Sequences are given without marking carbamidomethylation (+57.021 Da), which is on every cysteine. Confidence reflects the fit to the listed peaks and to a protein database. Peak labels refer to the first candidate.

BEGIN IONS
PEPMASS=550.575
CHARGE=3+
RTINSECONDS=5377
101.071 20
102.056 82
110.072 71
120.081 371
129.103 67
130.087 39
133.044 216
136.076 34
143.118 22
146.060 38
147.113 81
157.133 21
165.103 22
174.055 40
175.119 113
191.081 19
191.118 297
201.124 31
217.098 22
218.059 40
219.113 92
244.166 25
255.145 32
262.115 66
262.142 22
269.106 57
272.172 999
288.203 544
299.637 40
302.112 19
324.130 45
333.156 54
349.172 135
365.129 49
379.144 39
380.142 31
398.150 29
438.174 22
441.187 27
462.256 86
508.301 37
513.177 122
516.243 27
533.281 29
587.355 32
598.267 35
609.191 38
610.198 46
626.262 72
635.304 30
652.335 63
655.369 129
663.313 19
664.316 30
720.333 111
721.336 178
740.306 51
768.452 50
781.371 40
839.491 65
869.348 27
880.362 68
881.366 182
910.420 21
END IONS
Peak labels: y1 (147.113), y2 (262.142), y3 (349.172), y4 (462.256), y5 (652.335), y6 (781.371), y7 (910.420), b2 (269.106), b3 (398.150), b4 (513.177), b5 (626.262), b6 (740.306), b7 (869.348), y1-H2O (129.103), y1-NH3 (130.087), y5-NH3 (635.304), b3-H2O (380.142), a5 (598.267), imm(E) (102.056), imm(H) (110.072)
Best hit: MHEDINEEW(+3.99)ISDK
Confidence in the match: 0.90
Mods: oxidation to kynurenine on W9
Formula: C69H104N18O27S
Explained intensity: 21%
Bonds covered: 11 of 12
Protein match: NADH-ubiquinone oxidoreductase 75 kDa subunit, mitochondrial (NDUFS1, P28331)
Location: 277-289
Species: Homo sapiens
Observed mass: 1648.703 Da
Order not shown by the fragments: M1-H2

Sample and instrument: This sample is of Homo sapiens origin. Sample conditions: run type: pooled QC; method: Q Exactive HF-X, label-free data-dependent acquisition, unfractionated. Cleaved with trypsin. The data were collected using HCD fragmentation.